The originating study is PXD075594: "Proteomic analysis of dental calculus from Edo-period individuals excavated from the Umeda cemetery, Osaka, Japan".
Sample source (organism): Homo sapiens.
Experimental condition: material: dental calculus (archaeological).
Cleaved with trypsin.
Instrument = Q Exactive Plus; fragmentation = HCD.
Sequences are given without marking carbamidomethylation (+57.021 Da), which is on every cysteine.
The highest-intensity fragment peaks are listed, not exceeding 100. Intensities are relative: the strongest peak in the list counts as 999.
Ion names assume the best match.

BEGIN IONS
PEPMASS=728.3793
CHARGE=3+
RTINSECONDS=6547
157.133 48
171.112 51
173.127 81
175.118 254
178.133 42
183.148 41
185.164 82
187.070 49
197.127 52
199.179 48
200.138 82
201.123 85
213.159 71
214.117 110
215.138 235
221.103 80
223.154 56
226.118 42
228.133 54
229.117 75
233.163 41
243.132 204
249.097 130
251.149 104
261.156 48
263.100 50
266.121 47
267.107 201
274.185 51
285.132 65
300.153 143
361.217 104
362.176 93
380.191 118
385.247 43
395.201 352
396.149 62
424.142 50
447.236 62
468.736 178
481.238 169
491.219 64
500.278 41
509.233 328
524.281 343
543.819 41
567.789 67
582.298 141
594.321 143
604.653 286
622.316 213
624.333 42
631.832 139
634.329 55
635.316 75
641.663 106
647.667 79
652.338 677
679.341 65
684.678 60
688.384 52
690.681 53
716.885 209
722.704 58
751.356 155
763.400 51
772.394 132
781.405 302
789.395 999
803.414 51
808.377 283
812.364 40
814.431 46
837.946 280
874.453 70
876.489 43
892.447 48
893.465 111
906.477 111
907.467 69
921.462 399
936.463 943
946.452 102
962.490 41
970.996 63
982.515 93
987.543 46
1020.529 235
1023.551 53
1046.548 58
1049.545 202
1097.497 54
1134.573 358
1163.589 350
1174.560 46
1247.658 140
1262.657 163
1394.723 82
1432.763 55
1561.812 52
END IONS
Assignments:
175.118 → y1 +R
274.185 → y2 +V
361.217 → y3 +S
524.281 → y4 +Y
652.338 → y5 +Q
789.395 → y6 +H
395.201 → y6^2
936.463 → y7 +F
468.736 → y7^2
1049.545 → y8 +I
1163.589 → y9 +N
582.298 → y9^2
1262.657 → y10 +V
631.832 → y10^2
1432.763 → y12 +GI
716.885 → y12^2
1561.812 → y13 +E
781.405 → y13^2
837.946 → y14^2 +L
906.477 → y15^2 +H
604.653 → y15^3
970.996 → y16^2 +E
647.667 → y16^3
690.681 → y17^3 +E
243.132 → b2 +LE
509.233 → b4 +EH
622.316 → b5 +L
751.356 → b6 +E
808.377 → b7 +G
921.462 → b8 +I
1020.529 → b9 +V
1134.573 → b10 +N
567.789 → b10^2
1247.658 → b11 +I
624.333 → b11^2
1394.723 → b12 +F
634.329 → y5-H2O
635.316 → y5-NH3
772.394 → y13-H2O^2
962.490 → y16-NH3^2
491.219 → b4-H2O
215.138 → a2
481.238 → a4
594.321 → a5
893.465 → a8
722.704 → parent-NH3^3
171.112 → internal-GI
185.164 → internal-IV-CO
187.070 → internal-EG
200.138 → internal-NI-CO
213.159 → internal-IV
214.117 → internal-VN
223.154 → internal-HL-CO
228.133 → internal-NI
233.163 → internal-IF-CO
249.097 → internal-EH-H2O
251.149 → internal-HL
261.156 → internal-IF
266.121 → internal-HQ
267.107 → internal-EH
285.132 → internal-FH
300.153 → internal-LEG
380.191 → internal-EHL
396.149 → internal-EEH
Peptide call: LEEHLEGIVNIFHQYSVR 0.99
Elemental formula: C99H151N27O29; Precursor mass error: -0.5 ppm; Intensity explained: 84%; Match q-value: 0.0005